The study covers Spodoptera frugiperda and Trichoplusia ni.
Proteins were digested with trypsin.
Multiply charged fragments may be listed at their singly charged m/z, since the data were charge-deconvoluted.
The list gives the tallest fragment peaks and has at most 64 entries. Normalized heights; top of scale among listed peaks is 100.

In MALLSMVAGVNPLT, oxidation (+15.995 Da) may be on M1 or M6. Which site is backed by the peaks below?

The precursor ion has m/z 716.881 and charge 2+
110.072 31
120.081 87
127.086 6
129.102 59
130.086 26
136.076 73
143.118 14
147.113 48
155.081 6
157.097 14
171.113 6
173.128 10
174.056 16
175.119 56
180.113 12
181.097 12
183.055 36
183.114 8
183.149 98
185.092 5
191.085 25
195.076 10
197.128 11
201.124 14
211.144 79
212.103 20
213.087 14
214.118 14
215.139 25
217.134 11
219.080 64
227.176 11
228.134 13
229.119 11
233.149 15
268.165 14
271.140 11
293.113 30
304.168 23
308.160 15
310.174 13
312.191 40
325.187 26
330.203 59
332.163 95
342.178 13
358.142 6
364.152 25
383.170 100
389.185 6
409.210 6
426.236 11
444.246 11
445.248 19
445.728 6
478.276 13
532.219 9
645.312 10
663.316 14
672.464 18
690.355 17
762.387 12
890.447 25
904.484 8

The modification is assigned to M1: M[Oxidation]ALLSMVAGVNPLT. For b2 at 219.080, b3 at 332.163 and b4 at 445.248, M1 gives a match and placement on M6 gives none.

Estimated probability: 0.99
Labelled peaks: 332.16 is b3, 219.08 is b2, 330.20 is y3, 312.19 is y3-H2O, 325.19 is internal NPL, 191.09 is a2, 890.45 is b9, 215.14 is y2-H2O, 304.17 is a3, 445.25 is b4, 233.15 is y2, 268.17 is b3-CH4SO, 663.32 is b6, 342.18 is internal AGVN, 228.13 is internal VAG, 762.39 is b7, 271.14 is internal GVN, 444.25 is y4, 426.24 is y4-H2O, 645.31 is b6-H2O, 155.08 is b2-CH4SO, 389.19 is internal SMVA